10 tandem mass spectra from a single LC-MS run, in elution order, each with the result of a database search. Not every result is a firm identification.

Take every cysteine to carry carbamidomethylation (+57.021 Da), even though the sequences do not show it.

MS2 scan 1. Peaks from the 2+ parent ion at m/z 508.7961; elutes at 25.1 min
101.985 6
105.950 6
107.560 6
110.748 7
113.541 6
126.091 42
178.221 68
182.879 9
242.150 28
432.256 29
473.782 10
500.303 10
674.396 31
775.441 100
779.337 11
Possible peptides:
* LQTRK[GG]EK | 0.60
* LQTRKEK[GG] | 0.25
Interpreted peaks, taking the likeliest candidate: y4 674.396; y5 775.441; b2 242.150

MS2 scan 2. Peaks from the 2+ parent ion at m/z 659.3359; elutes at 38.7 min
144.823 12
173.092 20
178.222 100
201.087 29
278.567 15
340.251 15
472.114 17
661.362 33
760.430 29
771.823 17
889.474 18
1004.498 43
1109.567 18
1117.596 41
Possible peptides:
* AELDEVNK[GG]SAK | 0.65
* AELDEVNKSAK[GG] | 0.35
Protein's organism: Homo sapiens
Interpreted peaks, taking the likeliest candidate: y5 661.362; y6 760.430; y7 889.474; y8 1004.498; b2 201.087; a2 173.092

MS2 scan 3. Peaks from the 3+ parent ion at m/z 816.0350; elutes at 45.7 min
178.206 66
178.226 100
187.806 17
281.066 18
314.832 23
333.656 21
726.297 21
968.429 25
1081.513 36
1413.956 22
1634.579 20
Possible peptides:
* EKSDEEEQQYVIK[GG]CGTCTK | 0.60
Interpreted peaks: y6 726.297; y7 968.429; y8 1081.513

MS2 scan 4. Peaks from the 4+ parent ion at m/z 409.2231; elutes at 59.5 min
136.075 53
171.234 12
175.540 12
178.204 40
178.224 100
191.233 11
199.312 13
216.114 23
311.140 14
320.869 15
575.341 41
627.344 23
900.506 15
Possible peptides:
* YFQLK[GG]NVTEHLK | 0.60
Interpreted peaks: y5 627.344; b2 311.140; immonium Y 136.075

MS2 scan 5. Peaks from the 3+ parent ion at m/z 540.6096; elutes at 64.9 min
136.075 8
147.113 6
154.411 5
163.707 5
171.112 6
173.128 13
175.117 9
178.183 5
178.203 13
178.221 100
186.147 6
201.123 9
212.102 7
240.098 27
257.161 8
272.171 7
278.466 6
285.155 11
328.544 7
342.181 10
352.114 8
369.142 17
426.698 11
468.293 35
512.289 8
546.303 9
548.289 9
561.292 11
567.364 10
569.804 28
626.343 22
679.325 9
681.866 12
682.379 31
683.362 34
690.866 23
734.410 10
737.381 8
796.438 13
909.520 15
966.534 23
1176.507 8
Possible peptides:
* [Gln->pyro-Glu]-QQELDNLLHEK[GG]R | 0.99
Precursor error: +0.4 ppm
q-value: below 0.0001
Protein's organism: Homo sapiens
Interpreted peaks: y1 175.117; y3 546.303; y4 683.362; y4^2 342.181; y5 796.438; y6 909.520; y7^2 512.289; y8^2 569.804; y9^2 626.343; y10^2 690.866; b2 240.098; b3 369.142; y8-17^2 561.292; y10-18^2 681.866; b3-17 352.114; a2 212.102

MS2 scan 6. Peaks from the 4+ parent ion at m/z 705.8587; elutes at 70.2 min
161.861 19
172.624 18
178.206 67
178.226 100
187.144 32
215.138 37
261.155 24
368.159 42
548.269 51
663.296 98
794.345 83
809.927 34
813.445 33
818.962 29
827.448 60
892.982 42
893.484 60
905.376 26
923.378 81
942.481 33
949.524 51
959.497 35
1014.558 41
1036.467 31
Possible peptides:
* KLNVTEQEKIDK[GG]LMIEMDGTENK | 0.50
* KLNVTEQEK[GG]IDKLMIEMDGTENK | 0.40
Protein's organism: Homo sapiens
Interpreted peaks, taking the likeliest candidate: y2 261.155; y5 548.269; y6 663.296; y7 794.345; y8 923.378; y9 1036.467; b7 813.445; b8 942.481; b13^2 827.448; b14^2 892.982; b15^2 949.524; y8-18 905.376; b13-17^2 818.962; b14^2 iso1 893.484

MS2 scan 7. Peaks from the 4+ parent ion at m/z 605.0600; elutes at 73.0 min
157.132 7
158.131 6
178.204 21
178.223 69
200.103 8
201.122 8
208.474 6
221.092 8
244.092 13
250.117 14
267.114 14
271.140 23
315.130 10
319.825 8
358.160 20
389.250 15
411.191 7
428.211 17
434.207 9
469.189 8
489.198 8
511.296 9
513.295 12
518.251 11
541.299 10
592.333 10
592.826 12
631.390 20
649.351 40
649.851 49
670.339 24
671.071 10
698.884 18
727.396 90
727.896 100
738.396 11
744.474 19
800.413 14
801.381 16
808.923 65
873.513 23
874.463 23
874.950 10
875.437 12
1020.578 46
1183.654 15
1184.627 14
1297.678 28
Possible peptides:
* IAQDLEMYGVNYFEIK[GG]NKK | 0.55
* IAQDLEMYGVNYFEIKNK[GG]K | 0.40
Protein's organism: Homo sapiens
Interpreted peaks, taking the likeliest candidate: y3 389.250; y4 631.390; y5 744.474; y6 873.513; y7 1020.578; y8 1183.654; y8^2 592.333; y9 1297.678; y9^2 649.351; y10^2 698.884; y11^2 727.396; y12^2 808.923; b4 428.211; b5 541.299; b6 670.339; b7 801.381; y12-17^2 800.413; b4-17 411.191; a2 157.132; internal AQ 200.103; internal YG 221.092; internal QD 244.092; internal GVN 271.140; internal AQD 315.130; internal DLE 358.160; internal YGVN 434.207; y9^2 iso1 649.851; y11^2 iso1 727.896

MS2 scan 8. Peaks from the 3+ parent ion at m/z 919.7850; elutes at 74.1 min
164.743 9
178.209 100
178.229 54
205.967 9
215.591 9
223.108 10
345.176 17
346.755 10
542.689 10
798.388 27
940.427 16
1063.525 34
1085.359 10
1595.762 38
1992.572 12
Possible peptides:
* TSGVVTSCTGVLPQLSMVK[GG]YNCNK | 0.55
* TSGVVTSCTGVLPQLSMVKYNCNK[GG] | 0.05
Interpreted peaks, taking the likeliest candidate: y6 940.427; y12 1595.762; y12^2 798.388; b4 345.176

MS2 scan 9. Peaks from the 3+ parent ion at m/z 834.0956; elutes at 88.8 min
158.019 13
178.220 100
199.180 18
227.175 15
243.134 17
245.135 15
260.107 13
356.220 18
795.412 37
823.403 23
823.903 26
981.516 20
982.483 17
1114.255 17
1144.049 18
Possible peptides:
* ILELEGISPEYFQSVSFSGK[GG]R | 0.90
Precursor error: +0.2 ppm
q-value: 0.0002
Protein's organism: Homo sapiens
Interpreted peaks: y6 795.412; y8 981.516; y13^2 823.403; b2 227.175; b3 356.220; a2 199.180; y13^2 iso1 823.903

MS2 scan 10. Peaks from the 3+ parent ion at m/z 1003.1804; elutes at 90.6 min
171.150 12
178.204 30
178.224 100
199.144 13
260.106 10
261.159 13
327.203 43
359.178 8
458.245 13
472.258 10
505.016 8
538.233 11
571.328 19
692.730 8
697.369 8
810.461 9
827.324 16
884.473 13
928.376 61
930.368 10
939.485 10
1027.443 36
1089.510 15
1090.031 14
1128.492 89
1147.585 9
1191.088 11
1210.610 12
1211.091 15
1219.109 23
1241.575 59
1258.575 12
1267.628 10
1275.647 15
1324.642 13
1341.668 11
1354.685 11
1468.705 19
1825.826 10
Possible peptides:
* VVQMLGSLGGQINK[GG]NLLTVTSSDEMMK | 0.90
Precursor error: +0.2 ppm
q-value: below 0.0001
Protein's organism: Homo sapiens
Interpreted peaks: y4 538.233; y7 827.324; y8 928.376; y9 1027.443; y10 1128.492; y11 1241.575; y13 1468.705; y22^2 1219.109; y23^2 1275.647; b2 199.144; b3 327.203; b4 458.245; b5 571.328; b7-18 697.369; b8-18 810.461; a2 171.150; internal QM 260.106; internal VQM 359.178; internal VQML 472.258

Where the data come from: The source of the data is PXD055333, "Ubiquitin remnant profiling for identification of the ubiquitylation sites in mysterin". Sample species: Homo sapiens. HEK293T lysates trypsin-digested; K-ε-GG ubiquitin remnant peptides enriched (PTMScan kit); EASY-nLC 1200 C18 120-min gradient; Orbitrap Fusion Lumos DDA, HCD 30%. Experimental condition: strain: HEK293T; material: cells; genotype: mysterin RING finger and ATPase mutant (H4014N/K2426A/K2775A) overexpression; extract: K-ε-GG ubiquitin remnant peptide enrichment. Protein cleavage by trypsin. Mass spectrometer: Orbitrap Fusion Lumos. Fragmentation method: HCD.